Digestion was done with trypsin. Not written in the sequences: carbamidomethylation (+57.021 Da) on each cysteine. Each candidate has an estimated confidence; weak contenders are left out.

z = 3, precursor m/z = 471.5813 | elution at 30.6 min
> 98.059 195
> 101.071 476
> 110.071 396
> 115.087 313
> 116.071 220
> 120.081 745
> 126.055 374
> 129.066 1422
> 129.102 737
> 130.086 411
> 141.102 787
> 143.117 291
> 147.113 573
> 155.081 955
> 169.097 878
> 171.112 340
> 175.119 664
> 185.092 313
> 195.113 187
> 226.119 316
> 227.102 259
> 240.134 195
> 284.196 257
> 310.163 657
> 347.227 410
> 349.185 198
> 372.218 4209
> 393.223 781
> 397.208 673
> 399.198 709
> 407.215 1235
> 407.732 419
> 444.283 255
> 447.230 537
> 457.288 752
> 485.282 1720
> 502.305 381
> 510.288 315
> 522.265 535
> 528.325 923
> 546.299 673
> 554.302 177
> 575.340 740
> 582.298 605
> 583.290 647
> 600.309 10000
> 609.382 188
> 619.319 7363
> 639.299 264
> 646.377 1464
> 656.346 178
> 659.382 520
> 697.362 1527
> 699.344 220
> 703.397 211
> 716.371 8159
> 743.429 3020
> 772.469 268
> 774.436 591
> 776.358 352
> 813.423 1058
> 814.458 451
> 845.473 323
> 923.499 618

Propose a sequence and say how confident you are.
- RASGLDPPPEFAR, probability 0.99

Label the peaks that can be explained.
600.31: b(6), 716.37: y(6), 619.32: y(5), 485.28: b(5), 697.36: b(7), 407.22: y(7)^2+, 813.42: y(7), 393.22: y(3), 457.29: a(5), 120.08: imm F, 175.12: y(1), 310.16: y(5)^2+, 582.30: b(6)-H2O, 522.27: y(4), 227.10: int PE, 699.34: y(6)-NH3, 349.19: b(7)^2+, 195.11: int PP
Apparently also in the isolation window: AVILVGGASR, charge 2, m/z 471.79; its peaks: 171.11: b(2), 284.20: b(3), 447.23: y(5), 546.30: y(6), 659.38: y(7), 772.47: y(8)